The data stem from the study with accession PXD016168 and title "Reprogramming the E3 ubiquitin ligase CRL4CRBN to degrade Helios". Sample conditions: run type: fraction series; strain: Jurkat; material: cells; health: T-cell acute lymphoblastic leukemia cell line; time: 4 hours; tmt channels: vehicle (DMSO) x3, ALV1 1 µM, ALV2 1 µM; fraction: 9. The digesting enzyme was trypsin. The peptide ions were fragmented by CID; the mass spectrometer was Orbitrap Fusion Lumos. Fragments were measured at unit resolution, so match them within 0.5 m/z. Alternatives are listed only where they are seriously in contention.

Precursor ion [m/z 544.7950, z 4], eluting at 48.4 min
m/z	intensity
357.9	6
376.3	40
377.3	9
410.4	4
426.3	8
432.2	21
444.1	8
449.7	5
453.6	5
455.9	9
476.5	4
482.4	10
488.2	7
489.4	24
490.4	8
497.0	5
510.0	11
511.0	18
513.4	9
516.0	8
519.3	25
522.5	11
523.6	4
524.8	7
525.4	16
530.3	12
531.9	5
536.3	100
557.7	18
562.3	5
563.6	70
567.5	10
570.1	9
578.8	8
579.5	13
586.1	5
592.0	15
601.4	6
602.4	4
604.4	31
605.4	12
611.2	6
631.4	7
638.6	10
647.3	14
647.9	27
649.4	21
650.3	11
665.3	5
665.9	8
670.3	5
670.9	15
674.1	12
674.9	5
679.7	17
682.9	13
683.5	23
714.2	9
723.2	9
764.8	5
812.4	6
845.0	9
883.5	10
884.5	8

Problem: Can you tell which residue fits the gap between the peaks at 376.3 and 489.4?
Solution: Here the gap is 113.1, a match for leucine or isoleucine (L/I) with its residue mass of 113.1.

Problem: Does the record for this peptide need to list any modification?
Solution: Yes, a TMT 6/10/11-plex tag on the N-terminus and a TMT 6/10/11-plex tag on K15.

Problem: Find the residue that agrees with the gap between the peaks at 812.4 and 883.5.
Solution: A difference of 71.1 is observed; it matches alanine (A), residue mass 71.0.

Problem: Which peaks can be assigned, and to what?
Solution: 376.3 [y1+], 489.4 [y2+], 604.4 [y3+], 522.5 [y7++], 578.8 [y8++], 647.3 [y9++], 432.2 [y9+++], 682.9 [y10++], 455.9 [y10+++], 562.3 [b3+], 649.4 [b4+], 812.4 [b5+], 883.5 [b6+], 511.0 [b7++], 567.5 [b8++], 679.7 [b10++], 723.2 [b11++], 563.6 [b13+++], 631.4 [b4-H2O+], 377.3 [y1+ isotope], 490.4 [y2+ isotope], 605.4 [y3+ isotope], 650.3 [b4+ isotope]

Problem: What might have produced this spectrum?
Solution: [TMT6plex]-AFNSYAHLSHSQDIK[TMT6plex], near certain

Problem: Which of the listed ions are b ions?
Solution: b3, b4, b5, b6, b7, b8, b10, b11 and b13.

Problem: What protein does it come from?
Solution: Transcription factor 20 (TCF20, Q9UGU0), residues 1295 to 1309.

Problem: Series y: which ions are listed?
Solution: y1, y2, y3, y7, y8, y9 and y10.

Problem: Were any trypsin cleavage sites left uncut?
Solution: Count: 0.